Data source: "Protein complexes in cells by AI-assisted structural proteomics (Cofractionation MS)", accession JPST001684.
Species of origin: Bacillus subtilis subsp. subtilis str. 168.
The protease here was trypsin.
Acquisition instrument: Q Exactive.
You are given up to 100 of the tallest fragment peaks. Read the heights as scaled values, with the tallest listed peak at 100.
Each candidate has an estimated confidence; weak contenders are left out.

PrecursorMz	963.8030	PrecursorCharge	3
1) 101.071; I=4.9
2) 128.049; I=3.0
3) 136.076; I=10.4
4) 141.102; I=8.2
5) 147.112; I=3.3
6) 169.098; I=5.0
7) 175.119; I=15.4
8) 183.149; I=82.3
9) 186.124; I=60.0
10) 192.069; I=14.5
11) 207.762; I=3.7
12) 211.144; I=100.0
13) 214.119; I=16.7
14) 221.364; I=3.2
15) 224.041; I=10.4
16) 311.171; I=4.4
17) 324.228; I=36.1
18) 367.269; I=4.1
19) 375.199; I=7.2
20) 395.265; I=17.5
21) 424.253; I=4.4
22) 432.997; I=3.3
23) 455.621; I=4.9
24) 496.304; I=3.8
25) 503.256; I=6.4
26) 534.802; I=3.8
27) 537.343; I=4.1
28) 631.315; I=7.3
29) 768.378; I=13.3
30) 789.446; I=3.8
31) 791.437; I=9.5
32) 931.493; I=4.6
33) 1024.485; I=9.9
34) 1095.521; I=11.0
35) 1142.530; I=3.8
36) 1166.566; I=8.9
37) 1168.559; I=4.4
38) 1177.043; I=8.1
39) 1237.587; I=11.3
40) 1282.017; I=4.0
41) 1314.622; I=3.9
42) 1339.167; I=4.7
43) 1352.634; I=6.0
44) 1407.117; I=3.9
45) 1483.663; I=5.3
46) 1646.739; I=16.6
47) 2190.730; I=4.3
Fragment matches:
ion	m/z
y1	175.119
y3	375.199
y4	503.256
y5	631.315
y6	768.378
y8	1024.485
y9	1095.521
y10	1166.566
y11	1237.587
y12	1352.634
y13	1483.663
y14	1646.739
y21^2	1177.043
b2	214.119
b3	311.171
b4	424.253
b5	537.343
a2	186.124
PII internal	324.228
PIIA internal	395.265
imm. Q	101.071
imm. Y	136.076
Candidate peptides:
* NVPIIATSQGYVYMDAAAQQHQQAER (99%)
Modifications: none
Molecular formula: C124H193N37O41S
Explained intensity: 49%
Cleavages seen: 16 of 25
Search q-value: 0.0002
Protein's organism: Bacillus subtilis
Residues the ladder does not order: N1-V2, A6-V12, A24-E25